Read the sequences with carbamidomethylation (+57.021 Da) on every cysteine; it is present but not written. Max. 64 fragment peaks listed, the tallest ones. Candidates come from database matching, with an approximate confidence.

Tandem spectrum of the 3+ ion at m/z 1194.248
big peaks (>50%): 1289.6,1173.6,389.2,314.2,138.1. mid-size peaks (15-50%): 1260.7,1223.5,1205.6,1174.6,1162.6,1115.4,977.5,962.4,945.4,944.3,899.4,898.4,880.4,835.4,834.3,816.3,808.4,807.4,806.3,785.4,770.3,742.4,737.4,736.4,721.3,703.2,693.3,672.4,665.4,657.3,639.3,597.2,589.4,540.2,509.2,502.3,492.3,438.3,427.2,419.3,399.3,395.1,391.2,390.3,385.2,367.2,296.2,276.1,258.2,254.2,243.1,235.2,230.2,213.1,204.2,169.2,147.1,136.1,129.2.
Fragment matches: {"147.1": "y1", "276.1": "y2", "389.2": "y3", "502.3": "y4", "665.4": "y5", "736.4": "y6", "807.4": "y7", "977.5": "y9", "1173.6": "y11", "1260.7": "y12", "721.3": "b6", "834.3": "b7", "962.4": "b8", "1223.5": "b10", "703.2": "b6-H2O", "816.3": "b7-H2O", "806.3": "a7", "136.1": "Imm-Y", "737.4": "y6 iso1", "835.4": "b7 iso1", "1174.6": "y11 iso1"}
Ranking:
1. ESGYM(+15.99)HIQCTKPDTVGSALNDSPVGLAAYILEK, strong
Elemental formula: C155H246N40O53S2; Calculated mass: 3579.7225 Da; Cleavages seen: 14 of 32; Source protein: Epoxide hydrolase 1 (EPHX1, P07099); Protein positions: 296-328; Species: Homo sapiens

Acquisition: The sample analysed here came from Homo sapiens. Conditions of this sample: run type: fraction series; strain: HCCLM3; material: cultured cells; health: hepatocellular carcinoma; medium: DMEM with 10% fetal bovine serum; extract: whole-cell lysate tryptic peptides, high-pH reversed-phase fractionated; fraction: 6. Proteins were cut into peptides with trypsin. The spectra come from Q Exactive HF, and fragmentation was by HCD. Fragment masses are of low resolution, good to about 0.5 m/z.